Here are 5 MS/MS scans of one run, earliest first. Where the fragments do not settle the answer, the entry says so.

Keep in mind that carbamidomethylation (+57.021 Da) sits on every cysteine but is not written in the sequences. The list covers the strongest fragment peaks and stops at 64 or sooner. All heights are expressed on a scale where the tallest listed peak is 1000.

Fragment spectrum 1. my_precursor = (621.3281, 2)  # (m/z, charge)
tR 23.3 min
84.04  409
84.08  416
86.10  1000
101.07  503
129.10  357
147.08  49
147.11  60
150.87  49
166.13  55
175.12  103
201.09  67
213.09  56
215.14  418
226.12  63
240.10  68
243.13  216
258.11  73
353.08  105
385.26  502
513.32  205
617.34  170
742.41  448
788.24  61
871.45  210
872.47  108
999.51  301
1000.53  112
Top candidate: LEQETQQPLR
Confidence: confident
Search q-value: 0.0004
Residues whose order the peaks leave open: L1-E2, T5-Q6, P8-L9
Explained peaks: 84.04 immonium E-H2O | 86.10 immonium L/I | 101.07 immonium Q | 175.12 y(1) | 215.14 a(2) | 240.10 int. EQ-H2O | 243.13 b(2) | 258.11 int. EQ | 385.26 y(3) | 513.32 y(4) | 742.41 y(6) | 871.45 y(7) | 999.51 y(8)

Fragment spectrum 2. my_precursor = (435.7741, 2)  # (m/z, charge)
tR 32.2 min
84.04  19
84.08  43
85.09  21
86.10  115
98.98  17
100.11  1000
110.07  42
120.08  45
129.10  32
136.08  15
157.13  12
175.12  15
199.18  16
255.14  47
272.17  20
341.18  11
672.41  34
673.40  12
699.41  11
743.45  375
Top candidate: KPKATTPK
Confidence: tentative
Explained peaks: 84.08 immonium K-NH3 | 129.10 y(1)-H2O

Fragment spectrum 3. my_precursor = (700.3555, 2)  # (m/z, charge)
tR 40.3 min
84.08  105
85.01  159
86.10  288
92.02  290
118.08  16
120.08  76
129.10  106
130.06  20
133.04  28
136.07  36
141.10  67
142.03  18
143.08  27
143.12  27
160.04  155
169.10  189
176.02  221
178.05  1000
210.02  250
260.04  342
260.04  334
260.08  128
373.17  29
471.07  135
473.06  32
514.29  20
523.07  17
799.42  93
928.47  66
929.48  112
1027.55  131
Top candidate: SDGIVEGIDVNGPK
Confidence: fairly confident
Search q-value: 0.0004
Residues whose order the peaks leave open: S1-G3, G7-D9, V10-K14
Explained peaks: 84.08 immonium K-NH3 | 86.10 immonium L/I | 129.10 y(1)-H2O | 260.08 b(3) | 373.17 b(4) | 514.29 y(5) | 799.42 y(8) | 928.47 y(9)

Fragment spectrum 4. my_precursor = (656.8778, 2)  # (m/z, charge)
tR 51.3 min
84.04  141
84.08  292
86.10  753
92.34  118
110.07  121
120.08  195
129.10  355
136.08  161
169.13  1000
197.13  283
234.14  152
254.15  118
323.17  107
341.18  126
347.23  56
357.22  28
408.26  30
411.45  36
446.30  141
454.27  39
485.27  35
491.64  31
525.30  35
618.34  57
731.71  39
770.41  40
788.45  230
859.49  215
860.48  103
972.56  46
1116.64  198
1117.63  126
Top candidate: PVGSLAGIGDVLSK
Confidence: fairly confident
Residues whose order the peaks leave open: P1-V2, G7-I8, G9-D10, S13-K14
Explained peaks: 84.08 immonium K-NH3 | 86.10 immonium L/I | 129.10 y(1)-H2O | 169.13 a(2) | 197.13 b(2) | 234.14 y(2) | 254.15 b(3) | 323.17 b(4)-H2O | 341.18 b(4) | 347.23 y(3) | 357.22 y(7)-H2O++ | 446.30 y(4) | 454.27 b(5) | 525.30 b(6) | 618.34 y(6) | 788.45 y(8) | 859.49 y(9) | 972.56 y(10) | 1116.64 y(12)

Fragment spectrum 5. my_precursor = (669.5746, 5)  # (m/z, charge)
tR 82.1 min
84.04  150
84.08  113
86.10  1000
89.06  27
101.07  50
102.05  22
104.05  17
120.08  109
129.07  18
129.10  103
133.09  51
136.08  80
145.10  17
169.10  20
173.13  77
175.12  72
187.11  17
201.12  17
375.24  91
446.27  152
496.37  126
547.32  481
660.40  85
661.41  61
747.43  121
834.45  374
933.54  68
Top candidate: RNLDIERPTYTNLNRLISQIVSSITASLR
Confidence: fairly confident
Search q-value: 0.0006
Residues whose order the peaks leave open: R1-I20, S27-L28
Explained peaks: 84.04 immonium E-H2O | 86.10 immonium L/I | 101.07 immonium Q | 102.05 immonium E | 136.08 immonium Y | 169.10 int. VS-H2O | 173.13 int. IS-CO | 175.12 y(1) | 187.11 int. VS | 201.12 int. IS | 375.24 y(3) | 446.27 y(4) | 547.32 y(5) | 660.40 y(6) | 747.43 y(7) | 834.45 y(8) | 933.54 y(9)

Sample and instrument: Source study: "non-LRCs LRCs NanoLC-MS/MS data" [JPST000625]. The sample comes from Mus musculus. Proteome comparison of slowly dividing versus rapidly dividing embryonic neural progenitor cells from mouse lateral ganglionic eminence. H2B-GFP label retention after a single doxycycline pulse at E9.5 was used to sort CD133+CD24– progenitors at E17.5 into GFP++ (slowly dividing), GFP+ and GFP– (rapidly dividing) fractions. Experimental condition: material: neural progenitor cells (CD133+CD24–), lateral ganglionic eminence; genotype: Tet-on H2B-GFP transgenic; treatment: doxycycline pulse at E9.5; time: embryonic day 17.5. enzyme=trypsin. Instrument: Q Exactive.